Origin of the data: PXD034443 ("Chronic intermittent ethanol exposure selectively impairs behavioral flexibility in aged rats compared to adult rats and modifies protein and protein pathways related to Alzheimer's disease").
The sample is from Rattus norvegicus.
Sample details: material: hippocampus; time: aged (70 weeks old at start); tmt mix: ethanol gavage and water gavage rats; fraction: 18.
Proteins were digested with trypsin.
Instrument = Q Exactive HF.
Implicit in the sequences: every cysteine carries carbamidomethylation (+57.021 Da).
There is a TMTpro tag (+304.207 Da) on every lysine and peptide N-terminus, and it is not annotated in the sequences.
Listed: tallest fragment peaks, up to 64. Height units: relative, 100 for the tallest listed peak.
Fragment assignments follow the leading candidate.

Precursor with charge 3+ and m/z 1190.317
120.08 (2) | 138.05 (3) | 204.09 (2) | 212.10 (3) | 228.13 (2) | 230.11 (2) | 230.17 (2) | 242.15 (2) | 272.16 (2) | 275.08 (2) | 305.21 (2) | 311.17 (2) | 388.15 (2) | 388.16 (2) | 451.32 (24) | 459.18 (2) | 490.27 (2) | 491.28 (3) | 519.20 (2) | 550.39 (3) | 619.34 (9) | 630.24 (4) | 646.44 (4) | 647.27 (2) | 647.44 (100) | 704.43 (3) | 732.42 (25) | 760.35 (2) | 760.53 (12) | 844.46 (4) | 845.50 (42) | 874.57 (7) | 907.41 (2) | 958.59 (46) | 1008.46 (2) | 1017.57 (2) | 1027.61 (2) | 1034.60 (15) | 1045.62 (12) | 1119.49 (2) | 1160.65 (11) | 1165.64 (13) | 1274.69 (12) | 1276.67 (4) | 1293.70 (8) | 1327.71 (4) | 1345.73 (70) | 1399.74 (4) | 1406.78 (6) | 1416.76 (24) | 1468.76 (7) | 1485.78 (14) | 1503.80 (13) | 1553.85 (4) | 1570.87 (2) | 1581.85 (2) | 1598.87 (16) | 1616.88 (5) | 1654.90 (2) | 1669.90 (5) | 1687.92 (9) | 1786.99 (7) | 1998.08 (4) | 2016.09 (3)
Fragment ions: 451.32 = y1 +K | 550.39 = y2 +V | 647.44 = y3 +P | 760.53 = y4 +L | 874.57 = y5 +N | 1034.60 = y6 +C | 1165.64 = y7 +M | 1293.70 = y8 +Q | 1406.78 = y9 +L | 1553.85 = y10 +F | 1654.90 = y11 +T | 491.28 = b2 +GE | 619.34 = b3 +Q | 732.42 = b4 +I | 845.50 = b5 +L | 958.59 = b6 +L | 1045.62 = b7 +S | 1160.65 = b8 +D | 1274.69 = b9 +N | 1345.73 = b10 +A | 1416.76 = b11 +A | 1503.80 = b12 +S | 1616.88 = b13 +L | 1687.92 = b14 +A | 1786.99 = b15 +V | 2016.09 = b17 +QT | 1017.57 = y6-NH3 | 1276.67 = y8-NH3 | 1027.61 = b7-H2O | 1327.71 = b10-H2O | 1399.74 = b11-NH3 | 1485.78 = b12-H2O | 1598.87 = b13-H2O | 1669.90 = b14-H2O | 1998.08 = b17-H2O | 704.43 = a4 | 212.10 = int. QT-H2O | 228.13 = int. VQ | 230.11 = int. QT | 242.15 = int. QI | 272.16 = int. ASL | 275.08 = int. CN | 388.15 = int. SDNA | 388.16 = int. CNL | 490.27 = int. QTFL | 519.20 = int. MCNL | 120.08 = F immonium | 305.21 = whole tag
Candidate sequences:
- GEQILLSDNAASLAVQTFLQMCNLPVK	0.99
Chemical formula: C145[13C]14H264N36[15N]4O47S2
Theoretical neutral mass: 3567.9290 Da
Explained intensity: 93%
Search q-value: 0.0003
Protein match: Metaxin 2 (Mtx2, A0A8I5ZX94)
Position in protein: 30-56
Organism: Rattus norvegicus
Order not shown by the fragments: G1-E2